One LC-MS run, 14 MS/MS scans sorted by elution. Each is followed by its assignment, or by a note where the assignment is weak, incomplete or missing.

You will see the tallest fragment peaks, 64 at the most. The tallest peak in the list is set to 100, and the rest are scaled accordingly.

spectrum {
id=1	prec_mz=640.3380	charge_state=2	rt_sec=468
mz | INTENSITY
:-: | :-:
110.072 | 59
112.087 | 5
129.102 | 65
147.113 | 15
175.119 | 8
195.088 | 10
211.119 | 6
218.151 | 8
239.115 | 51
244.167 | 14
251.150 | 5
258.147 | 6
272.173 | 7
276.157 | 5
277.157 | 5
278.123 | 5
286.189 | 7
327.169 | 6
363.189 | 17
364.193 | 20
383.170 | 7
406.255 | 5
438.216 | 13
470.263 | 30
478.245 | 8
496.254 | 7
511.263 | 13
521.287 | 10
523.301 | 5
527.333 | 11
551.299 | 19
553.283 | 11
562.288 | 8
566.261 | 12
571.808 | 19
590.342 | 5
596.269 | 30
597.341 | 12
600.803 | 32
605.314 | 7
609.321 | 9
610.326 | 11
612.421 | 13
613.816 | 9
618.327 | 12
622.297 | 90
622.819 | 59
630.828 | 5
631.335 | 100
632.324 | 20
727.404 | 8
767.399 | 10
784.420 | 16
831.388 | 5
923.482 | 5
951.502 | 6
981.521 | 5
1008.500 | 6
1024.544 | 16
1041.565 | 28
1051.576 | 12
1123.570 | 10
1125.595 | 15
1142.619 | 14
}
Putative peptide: HTGSIGPW(+15.99)RPR
Reliability: favoured, 65%
Alternatives: HTGSIGP(+15.99)WRPR, outside chance, 10%; other, outside chance, 25%
The doubt is over which residue is modified.
Measured neutral mass: 1278.661 Da
Annotation, taking the likeliest candidate:
mz,ion
175.12,y1
272.17,y2
727.40,y5
784.42,y6
1041.57,y9
521.29,y9^2+
1142.62,y10
571.81,y10^2+
239.12,b2
383.17,b4
496.25,b5
553.28,b6
1008.50,b9
767.40,y6-NH3
1024.54,y9-NH3
1125.60,y10-NH3
278.12,b3-H2O
478.25,b5-H2O
632.32,b7-H2O
211.12,a2
631.34,precursor-H2O^2+
258.15,internal GSI
110.07,H immonium
112.09,R-NH3 immonium

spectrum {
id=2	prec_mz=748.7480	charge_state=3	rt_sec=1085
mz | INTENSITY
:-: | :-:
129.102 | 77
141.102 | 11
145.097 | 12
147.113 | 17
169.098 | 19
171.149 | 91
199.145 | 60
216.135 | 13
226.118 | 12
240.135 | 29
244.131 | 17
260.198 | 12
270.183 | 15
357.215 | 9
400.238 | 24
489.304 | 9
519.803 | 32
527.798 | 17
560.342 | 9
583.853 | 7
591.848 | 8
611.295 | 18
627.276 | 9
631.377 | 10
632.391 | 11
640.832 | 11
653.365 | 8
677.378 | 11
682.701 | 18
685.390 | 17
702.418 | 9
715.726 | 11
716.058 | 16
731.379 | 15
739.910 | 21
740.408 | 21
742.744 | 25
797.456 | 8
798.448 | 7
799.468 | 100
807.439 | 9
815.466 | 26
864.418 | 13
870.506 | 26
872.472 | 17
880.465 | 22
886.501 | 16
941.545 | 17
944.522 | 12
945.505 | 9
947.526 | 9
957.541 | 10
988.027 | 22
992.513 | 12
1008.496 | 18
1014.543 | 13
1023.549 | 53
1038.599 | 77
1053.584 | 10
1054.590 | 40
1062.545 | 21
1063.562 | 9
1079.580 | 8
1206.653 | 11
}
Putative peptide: VVASKFDTVDKP(+15.99)AAPAAATQLK
Reliability: favoured, 65%
Alternatives: VVASKFDTVDKPAAP(+15.99)AAATQLK, outside chance, 10%; other, outside chance, 25%
The doubt is over which residue is modified.
Measured neutral mass: 2243.222 Da
Annotation, taking the likeliest candidate:
mz,ion
147.11,y1
260.20,y2
489.30,y4
560.34,y5
631.38,y6
702.42,y7
799.47,y8
400.24,y8^2+
870.51,y9
941.55,y10
1054.59,y11
527.80,y11^2+
591.85,y12^2+
880.47,y17^2+
944.52,y18^2+
988.03,y19^2+
1023.55,y20^2+
682.70,y20^3+
715.73,y21^3+
199.15,b2
270.18,b3
357.22,b4
947.53,b9
1062.55,b10
807.44,b16^2+
129.10,y1-H2O
685.39,y7-NH3
740.41,y15-H2O^2+
1014.54,y20-H2O^2+
171.15,a2
742.74,precursor-H2O^3+
141.10,internal AP-CO
169.10,internal AP
216.14,internal SK
240.14,internal AAP
244.13,internal DK
716.06,y21^3+ M+1

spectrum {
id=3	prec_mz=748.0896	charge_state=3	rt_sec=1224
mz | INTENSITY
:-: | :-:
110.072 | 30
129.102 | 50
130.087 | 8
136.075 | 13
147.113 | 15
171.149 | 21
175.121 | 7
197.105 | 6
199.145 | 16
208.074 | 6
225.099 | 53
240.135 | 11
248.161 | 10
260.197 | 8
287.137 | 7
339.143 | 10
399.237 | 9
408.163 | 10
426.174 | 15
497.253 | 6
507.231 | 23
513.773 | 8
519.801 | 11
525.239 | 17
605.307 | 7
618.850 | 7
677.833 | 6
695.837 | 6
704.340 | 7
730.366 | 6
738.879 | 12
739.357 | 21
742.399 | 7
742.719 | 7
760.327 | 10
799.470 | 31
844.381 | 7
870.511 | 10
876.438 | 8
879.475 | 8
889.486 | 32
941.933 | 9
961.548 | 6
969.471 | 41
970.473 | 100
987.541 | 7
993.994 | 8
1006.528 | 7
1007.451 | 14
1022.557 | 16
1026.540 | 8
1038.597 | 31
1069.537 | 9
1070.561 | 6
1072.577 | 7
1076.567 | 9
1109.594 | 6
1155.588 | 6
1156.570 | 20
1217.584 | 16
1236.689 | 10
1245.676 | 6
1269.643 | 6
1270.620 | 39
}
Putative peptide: unknown
Measured neutral mass: 2241.247 Da

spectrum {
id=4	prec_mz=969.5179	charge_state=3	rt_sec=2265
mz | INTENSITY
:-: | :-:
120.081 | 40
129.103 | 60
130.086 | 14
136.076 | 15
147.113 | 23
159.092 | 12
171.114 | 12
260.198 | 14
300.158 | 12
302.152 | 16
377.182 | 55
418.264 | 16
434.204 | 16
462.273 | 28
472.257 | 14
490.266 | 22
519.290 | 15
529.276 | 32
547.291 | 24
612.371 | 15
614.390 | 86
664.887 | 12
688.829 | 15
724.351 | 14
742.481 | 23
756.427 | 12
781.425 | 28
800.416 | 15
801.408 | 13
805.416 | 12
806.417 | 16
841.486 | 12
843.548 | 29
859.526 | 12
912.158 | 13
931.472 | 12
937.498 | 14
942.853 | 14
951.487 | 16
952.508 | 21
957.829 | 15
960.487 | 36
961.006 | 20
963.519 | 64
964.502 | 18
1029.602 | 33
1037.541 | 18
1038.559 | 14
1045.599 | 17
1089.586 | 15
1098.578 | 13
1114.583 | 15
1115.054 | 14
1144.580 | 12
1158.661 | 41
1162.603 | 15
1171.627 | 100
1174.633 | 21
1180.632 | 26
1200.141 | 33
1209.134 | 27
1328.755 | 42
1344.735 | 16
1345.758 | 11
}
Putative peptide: ATFGIGP(+15.99)GDKATFDALGIEWTKPVGTIK
Reliability: outside chance, 30%
Alternatives: other, favoured, 70%
Measured neutral mass: 2905.532 Da
Annotation:
mz,ion
147.11,y1
260.20,y2
418.26,y4
614.39,y6
742.48,y7
1029.60,y9
1158.66,y10
1328.76,y12
664.89,y12^2+
1180.63,y22^2+
1209.13,y23^2+
912.16,y26^3+
377.18,b4
490.27,b5
547.29,b6
960.49,b10
129.10,y1-H2O
130.09,y1-NH3
1171.63,y22-H2O^2+
1200.14,y23-H2O^2+
302.15,b3-H2O
472.26,b5-H2O
529.28,b6-H2O
688.83,b14-H2O^2+
724.35,b15-H2O^2+
462.27,a5
519.29,a6
963.52,precursor-H2O^3+
171.11,internal GI
300.16,internal DAL
120.08,F immonium
159.09,W immonium

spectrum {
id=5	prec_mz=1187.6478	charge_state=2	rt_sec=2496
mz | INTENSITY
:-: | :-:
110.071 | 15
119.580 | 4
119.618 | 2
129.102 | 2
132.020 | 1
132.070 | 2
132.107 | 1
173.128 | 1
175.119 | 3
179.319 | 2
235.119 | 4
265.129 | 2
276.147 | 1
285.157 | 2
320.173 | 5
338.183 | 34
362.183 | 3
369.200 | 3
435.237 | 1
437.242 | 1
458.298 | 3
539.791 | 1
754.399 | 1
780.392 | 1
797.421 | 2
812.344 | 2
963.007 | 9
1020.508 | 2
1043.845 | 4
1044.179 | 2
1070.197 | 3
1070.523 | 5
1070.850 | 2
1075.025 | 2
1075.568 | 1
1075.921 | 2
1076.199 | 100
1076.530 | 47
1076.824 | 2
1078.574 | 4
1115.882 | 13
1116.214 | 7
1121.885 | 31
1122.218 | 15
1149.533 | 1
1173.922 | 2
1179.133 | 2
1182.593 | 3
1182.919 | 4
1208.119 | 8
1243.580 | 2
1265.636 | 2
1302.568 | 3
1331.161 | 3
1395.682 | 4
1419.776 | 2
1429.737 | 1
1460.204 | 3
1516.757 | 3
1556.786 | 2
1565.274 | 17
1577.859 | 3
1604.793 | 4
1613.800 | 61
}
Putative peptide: unassigned
Measured neutral mass: 2373.281 Da

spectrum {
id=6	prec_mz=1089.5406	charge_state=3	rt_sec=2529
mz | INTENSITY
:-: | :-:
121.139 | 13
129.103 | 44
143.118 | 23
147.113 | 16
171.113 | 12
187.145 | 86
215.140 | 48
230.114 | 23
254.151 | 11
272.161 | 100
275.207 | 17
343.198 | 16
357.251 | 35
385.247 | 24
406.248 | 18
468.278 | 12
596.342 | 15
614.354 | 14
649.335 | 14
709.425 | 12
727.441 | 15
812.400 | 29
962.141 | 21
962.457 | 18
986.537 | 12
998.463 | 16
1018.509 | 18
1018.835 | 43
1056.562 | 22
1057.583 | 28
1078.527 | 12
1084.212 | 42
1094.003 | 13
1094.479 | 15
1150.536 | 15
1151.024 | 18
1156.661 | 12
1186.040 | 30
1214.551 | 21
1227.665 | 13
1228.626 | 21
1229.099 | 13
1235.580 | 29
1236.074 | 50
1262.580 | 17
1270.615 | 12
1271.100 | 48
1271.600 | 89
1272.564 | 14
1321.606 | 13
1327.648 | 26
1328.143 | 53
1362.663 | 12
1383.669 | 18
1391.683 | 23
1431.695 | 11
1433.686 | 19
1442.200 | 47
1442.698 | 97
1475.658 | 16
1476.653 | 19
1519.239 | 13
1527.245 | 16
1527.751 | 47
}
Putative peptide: TLGITQLAVAINKMDTVNFSEADYNEMKK with a sodium ion in place of a proton (+21.982 Da); the site is not settled
Reliability: uncertain, 40%
Alternatives: other, uncertain, 60%
Measured neutral mass: 3265.600 Da
Annotation:
mz,ion
147.11,y1
275.21,y2
406.25,y3
649.34,y5
812.40,y6
998.46,y8
1214.55,y10
1475.66,y12
1270.62,y22^2+
215.14,b2
272.16,b3
385.25,b4
614.35,b6
727.44,b7
129.10,y1-H2O
254.15,b3-H2O
468.28,b5-H2O
596.34,b6-H2O
709.43,b7-H2O
187.15,a2
357.25,a4
343.20,internal ITQ
1476.65,y12 M+1

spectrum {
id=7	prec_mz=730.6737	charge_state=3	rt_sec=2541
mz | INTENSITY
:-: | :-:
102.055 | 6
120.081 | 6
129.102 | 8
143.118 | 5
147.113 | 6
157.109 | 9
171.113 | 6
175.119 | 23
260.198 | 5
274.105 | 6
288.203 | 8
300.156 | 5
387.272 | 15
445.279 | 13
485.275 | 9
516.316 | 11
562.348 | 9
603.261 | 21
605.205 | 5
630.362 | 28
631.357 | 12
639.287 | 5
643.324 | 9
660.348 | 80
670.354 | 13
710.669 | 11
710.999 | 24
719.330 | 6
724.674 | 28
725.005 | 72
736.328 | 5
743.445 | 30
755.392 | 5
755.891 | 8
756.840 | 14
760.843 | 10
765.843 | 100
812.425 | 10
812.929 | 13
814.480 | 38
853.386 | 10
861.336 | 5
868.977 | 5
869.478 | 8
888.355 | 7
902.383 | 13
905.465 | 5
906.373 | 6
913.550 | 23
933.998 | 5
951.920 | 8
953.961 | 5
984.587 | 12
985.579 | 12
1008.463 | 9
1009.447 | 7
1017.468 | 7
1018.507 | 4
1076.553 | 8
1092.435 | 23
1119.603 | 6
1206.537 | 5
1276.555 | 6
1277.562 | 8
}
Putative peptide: RQFLDPVEMAMFNADVIR with a calcium ion in place of two protons (+37.947 Da); the site is not settled
Reliability: outside chance, 30%
Alternatives: other, favoured, 70%
Measured neutral mass: 2188.999 Da
Annotation:
mz,ion
175.12,y1
288.20,y2
387.27,y3
765.84,y13^2+
1017.47,y17^2+
660.35,b5
902.38,b15^2+
951.92,b16^2+
1008.46,b17^2+
157.11,y1-H2O
485.28,y4-NH3
670.35,y6-NH3
1018.51,y9-H2O
756.84,y13-H2O^2+
643.32,b5-NH3
724.67,precursor-H2O^3+
725.01,precursor-NH3^3+
120.08,F immonium

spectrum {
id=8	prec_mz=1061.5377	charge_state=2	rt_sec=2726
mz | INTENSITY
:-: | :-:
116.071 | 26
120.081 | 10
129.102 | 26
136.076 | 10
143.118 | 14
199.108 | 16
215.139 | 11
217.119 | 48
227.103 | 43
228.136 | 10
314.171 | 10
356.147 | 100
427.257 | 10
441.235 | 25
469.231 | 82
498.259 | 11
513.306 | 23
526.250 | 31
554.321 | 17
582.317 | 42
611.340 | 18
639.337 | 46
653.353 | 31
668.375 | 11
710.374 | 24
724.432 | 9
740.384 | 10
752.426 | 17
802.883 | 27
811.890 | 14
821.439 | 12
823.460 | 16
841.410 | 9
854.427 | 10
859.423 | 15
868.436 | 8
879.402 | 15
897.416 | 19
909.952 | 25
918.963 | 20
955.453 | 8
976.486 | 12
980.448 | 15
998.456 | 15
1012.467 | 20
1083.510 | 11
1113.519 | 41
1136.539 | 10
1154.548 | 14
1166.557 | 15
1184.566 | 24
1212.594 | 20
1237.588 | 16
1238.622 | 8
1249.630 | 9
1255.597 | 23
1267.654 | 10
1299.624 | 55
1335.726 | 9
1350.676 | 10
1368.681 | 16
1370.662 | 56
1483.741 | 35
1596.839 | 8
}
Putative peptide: GIPEEILASVTGNHN(+0.98)GTTITP
Reliability: probable, 90%
Modified residues: deamidation on N15 | Monoisotopic mass: 2121.0590 Da | Measured neutral mass: 2121.061 Da
Annotation:
mz,ion
116.07,y1
217.12,y2
841.41,y8
955.45,y9
1012.47,y10
1113.52,y11
1212.59,y12
1299.62,y13
1370.66,y14
1483.74,y15
1596.84,y16
976.49,y19^2+
526.25,b5
639.34,b6
752.43,b7
823.46,b8
199.11,y2-H2O
854.43,y17-H2O^2+
918.96,y18-H2O^2+
143.12,a2
498.26,a5
611.34,a6
356.15,internal PEE
427.26,internal EILA
469.23,internal IPEE
582.32,internal PEEIL
653.35,internal PEEILA

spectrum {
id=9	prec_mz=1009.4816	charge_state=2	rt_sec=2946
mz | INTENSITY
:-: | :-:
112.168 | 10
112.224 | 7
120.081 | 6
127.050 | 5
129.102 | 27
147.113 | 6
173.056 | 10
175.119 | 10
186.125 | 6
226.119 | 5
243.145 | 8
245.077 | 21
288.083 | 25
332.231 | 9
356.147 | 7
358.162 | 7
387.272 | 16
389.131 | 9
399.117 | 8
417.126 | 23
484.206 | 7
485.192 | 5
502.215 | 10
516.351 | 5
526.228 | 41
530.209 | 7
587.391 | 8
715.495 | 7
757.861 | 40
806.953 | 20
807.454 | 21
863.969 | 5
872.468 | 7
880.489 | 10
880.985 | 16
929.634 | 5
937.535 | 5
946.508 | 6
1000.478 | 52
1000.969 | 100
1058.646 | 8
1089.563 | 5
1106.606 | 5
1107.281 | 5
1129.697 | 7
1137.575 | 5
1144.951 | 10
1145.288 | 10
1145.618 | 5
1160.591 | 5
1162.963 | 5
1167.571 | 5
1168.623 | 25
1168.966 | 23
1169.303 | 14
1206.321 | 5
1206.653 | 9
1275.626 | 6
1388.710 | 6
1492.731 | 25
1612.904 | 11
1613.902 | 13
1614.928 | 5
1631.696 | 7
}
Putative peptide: no confident match
Measured neutral mass: 2016.949 Da

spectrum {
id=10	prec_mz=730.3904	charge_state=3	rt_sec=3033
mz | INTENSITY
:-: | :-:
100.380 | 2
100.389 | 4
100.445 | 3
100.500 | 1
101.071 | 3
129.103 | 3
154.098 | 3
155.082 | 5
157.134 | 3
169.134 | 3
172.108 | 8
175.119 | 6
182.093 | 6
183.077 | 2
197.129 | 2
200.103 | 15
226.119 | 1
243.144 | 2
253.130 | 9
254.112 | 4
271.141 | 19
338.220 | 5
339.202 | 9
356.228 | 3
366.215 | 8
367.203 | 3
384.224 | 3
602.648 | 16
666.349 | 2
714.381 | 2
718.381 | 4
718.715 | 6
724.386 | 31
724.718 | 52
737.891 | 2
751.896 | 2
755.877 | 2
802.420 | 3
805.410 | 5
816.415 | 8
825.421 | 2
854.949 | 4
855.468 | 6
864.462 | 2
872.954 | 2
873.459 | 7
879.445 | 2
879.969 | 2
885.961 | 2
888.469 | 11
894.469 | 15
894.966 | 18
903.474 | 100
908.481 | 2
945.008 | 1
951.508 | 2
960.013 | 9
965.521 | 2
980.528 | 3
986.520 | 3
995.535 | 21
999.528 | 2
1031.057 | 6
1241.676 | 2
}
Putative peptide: no peptide assigned
Measured neutral mass: 2188.149 Da

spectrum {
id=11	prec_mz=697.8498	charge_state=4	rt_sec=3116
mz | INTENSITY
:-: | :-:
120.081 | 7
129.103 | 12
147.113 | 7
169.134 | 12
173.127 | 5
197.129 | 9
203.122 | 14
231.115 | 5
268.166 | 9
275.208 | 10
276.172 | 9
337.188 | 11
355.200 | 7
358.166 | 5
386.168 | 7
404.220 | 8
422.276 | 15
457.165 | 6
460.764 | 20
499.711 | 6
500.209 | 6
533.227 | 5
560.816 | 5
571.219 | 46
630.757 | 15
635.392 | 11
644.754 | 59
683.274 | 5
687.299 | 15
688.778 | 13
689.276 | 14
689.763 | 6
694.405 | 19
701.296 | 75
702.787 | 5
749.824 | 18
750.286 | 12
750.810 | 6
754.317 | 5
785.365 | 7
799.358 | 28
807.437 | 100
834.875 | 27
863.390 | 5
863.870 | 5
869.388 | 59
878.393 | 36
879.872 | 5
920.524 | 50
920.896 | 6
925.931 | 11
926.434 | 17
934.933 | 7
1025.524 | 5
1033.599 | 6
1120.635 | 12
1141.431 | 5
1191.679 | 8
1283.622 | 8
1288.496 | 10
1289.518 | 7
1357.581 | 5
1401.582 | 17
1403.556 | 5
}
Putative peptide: MVGFNPDNIDFIPVASLLGDNVFKK and a calcium ion in place of two protons (+37.947 Da), position not fixed by the fragments
Reliability: probable, 90%
Measured neutral mass: 2787.370 Da
Annotation:
mz,ion
147.11,y1
275.21,y2
422.28,y3
635.39,y5
807.44,y7
404.22,y7^2+
920.52,y8
460.76,y8^2+
1033.60,y9
1120.64,y10
560.82,y10^2+
1191.68,y11
694.41,y13^2+
231.12,b2
1141.43,b10
1288.50,b11
1401.58,b12
129.10,y1-H2O
203.12,a2
268.17,internal PVA
355.20,internal PVAS
386.17,internal GDNV
120.08,F immonium

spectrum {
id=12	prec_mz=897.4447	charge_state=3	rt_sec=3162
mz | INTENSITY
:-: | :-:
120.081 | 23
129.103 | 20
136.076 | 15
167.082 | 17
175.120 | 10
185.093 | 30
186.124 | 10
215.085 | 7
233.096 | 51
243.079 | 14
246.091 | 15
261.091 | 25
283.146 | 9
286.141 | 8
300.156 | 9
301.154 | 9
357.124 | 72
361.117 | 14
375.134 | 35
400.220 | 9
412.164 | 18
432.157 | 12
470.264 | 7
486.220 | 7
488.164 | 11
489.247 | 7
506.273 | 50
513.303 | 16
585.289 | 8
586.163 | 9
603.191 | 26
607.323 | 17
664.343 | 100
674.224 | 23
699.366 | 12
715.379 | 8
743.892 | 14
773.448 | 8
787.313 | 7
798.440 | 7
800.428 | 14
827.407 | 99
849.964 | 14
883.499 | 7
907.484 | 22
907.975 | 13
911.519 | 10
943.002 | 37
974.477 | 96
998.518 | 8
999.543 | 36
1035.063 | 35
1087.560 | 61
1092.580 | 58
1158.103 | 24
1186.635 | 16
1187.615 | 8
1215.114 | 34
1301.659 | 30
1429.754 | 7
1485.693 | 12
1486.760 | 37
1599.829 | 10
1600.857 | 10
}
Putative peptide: EMNMDALADVLGKDVLFYGTPSFR at M+1
Reliability: secure, 99%
Modified residues: none | Monoisotopic mass: 2688.2928 Da | Measured neutral mass: 2689.312 Da (M+1 peak)
Annotation:
mz,ion
175.12,y1
506.27,y4
607.32,y5
664.34,y6
827.41,y7
974.48,y8
1087.56,y9
1186.64,y10
1301.66,y11
1429.75,y12
715.38,y12^2+
1486.76,y13
743.89,y13^2+
800.43,y14^2+
849.96,y15^2+
907.48,y16^2+
943.00,y17^2+
999.54,y18^2+
1035.06,y19^2+
1092.58,y20^2+
1158.10,y21^2+
1215.11,y22^2+
261.09,b2
375.13,b3
489.25,y4-NH3
243.08,b2-H2O
357.12,b3-H2O
488.16,b4-H2O
603.19,b5-H2O
674.22,b6-H2O
787.31,b7-H2O
233.10,a2
167.08,internal PS-H2O
185.09,internal PS
186.12,internal GK
246.09,internal MN
286.14,internal ADV
300.16,internal DAL
301.15,internal GKD
361.12,internal NMD
400.22,internal GKDV
432.16,internal NMDA
120.08,F immonium
136.08,Y immonium

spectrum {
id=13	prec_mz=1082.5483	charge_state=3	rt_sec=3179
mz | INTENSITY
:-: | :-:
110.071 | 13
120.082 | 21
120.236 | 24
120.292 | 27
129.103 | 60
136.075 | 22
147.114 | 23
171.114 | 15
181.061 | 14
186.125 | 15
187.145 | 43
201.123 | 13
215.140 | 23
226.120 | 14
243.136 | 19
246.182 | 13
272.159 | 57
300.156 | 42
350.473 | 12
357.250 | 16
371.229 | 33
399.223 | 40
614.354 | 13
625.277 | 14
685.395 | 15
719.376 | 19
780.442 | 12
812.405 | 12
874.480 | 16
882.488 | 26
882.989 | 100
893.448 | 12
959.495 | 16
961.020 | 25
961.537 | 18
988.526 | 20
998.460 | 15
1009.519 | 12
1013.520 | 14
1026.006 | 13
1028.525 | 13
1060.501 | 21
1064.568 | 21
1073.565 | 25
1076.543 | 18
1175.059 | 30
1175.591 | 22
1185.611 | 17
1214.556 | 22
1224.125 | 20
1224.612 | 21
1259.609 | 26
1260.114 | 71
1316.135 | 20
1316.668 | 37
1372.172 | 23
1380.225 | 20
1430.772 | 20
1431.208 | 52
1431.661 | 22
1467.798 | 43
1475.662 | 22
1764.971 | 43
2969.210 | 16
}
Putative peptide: TLGITQLAVAIN(+0.98)KMDTVNFSEADYNEMKK
Reliability: favoured, 80%
Alternatives: other, outside chance, 20%
Measured neutral mass: 3244.623 Da
Annotation:
mz,ion
147.11,y1
812.41,y6
998.46,y8
1214.56,y10
1475.66,y12
1175.06,y20^2+
1260.11,y22^2+
1316.67,y23^2+
1431.21,y25^2+
215.14,b2
272.16,b3
614.35,b6
129.10,y1-H2O
1372.17,y24-NH3^2+
187.15,a2
1076.54,precursor-H2O^3+
300.16,internal AIN(+0.98)
120.08,F immonium
136.08,Y immonium

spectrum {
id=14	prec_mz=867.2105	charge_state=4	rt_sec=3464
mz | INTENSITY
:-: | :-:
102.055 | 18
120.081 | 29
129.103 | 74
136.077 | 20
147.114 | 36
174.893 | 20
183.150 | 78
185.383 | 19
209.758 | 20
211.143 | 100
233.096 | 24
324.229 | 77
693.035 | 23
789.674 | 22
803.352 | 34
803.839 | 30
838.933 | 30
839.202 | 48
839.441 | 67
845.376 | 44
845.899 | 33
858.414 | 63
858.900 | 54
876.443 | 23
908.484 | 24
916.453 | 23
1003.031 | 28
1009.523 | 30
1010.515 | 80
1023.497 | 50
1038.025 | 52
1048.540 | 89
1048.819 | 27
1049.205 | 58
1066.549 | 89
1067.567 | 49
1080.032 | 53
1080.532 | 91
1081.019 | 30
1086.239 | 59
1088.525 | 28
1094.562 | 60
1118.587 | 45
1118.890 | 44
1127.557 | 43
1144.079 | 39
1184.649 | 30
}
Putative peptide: IPLLGQEMVVVKLDTDDDLAIVGTEAYEGVIK with a sodium ion in place of a proton (+21.982 Da); the site is not settled
Reliability: uncertain, 40%
Alternatives: other, uncertain, 60%
Measured neutral mass: 3464.813 Da
Annotation:
mz,ion
147.11,y1
908.48,y8
1009.52,y9
1066.55,y10
1023.50,y19^2+
1080.03,y20^2+
1144.08,y21^2+
1010.52,y28^3+
211.14,b2
324.23,b3
1094.56,b20^2+
129.10,y1-H2O
1048.54,y10-H2O
183.15,a2
102.06,E immonium
136.08,Y immonium
1080.53,y20^2+ M+1

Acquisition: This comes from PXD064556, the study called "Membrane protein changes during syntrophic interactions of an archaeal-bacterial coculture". The study covers Nitratidesulfovibrio vulgaris str. Hildenborough and Methanococcus maripaludis S2. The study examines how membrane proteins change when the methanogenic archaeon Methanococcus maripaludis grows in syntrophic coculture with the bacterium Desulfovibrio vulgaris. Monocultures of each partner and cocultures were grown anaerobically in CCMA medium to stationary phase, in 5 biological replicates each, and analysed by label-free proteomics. Experimental condition: treatment: monoculture; material: whole cells; medium: CCMA medium, anaerobic, 37 °C; time: stationary phase. Peptides were produced with trypsin as the protease. Recorded with HCD fragmentation (instrument: Orbitrap Exploris 480).